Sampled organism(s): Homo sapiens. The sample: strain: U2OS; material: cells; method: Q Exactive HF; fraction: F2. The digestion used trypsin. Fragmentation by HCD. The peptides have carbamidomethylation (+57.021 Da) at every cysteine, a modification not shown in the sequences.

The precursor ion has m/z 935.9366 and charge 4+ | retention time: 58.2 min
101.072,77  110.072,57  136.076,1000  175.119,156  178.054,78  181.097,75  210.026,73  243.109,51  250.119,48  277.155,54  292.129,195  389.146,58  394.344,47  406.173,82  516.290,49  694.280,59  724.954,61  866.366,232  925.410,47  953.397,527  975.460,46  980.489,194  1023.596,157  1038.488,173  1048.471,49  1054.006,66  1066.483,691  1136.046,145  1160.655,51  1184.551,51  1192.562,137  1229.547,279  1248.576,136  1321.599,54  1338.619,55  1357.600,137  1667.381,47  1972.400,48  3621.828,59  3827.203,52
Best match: DDRGSYTASIYQNYM[Oxidation]GNSFSGYSHSPPLLQVNR
Reliability: 90%
Modifications: oxidation on M15; Chemical formula: C162H238N46O55S; Precursor error: +5.7 ppm; Bond coverage: 12 of 32; From protein: Nuclear factor interleukin-3-regulated protein (NFIL3, Q16649); Residues: 234-266; Taxon: Homo sapiens; Measured neutral mass: 3739.717 Da; Stretches of unproven order: D1-Y6, T7-A8, N13-Y14, G16-S23, S25-L29, Q30-N32
Fragment assignments: {"175.119": "y1", "516.290": "y4", "1023.596": "y9", "1160.655": "y10", "980.489": "y18^2+", "1054.006": "y19^2+", "1192.562": "y21^2+", "694.280": "b6", "866.366": "b8", "953.397": "b9", "1066.483": "b10", "1229.547": "b11", "1357.600": "b12", "1048.471": "b10-H2O", "1038.488": "a10", "243.109": "internal QN", "277.155": "internal IY", "292.129": "internal YQ", "406.173": "internal YQN", "101.072": "immonium Q", "110.072": "immonium H", "136.076": "immonium Y"}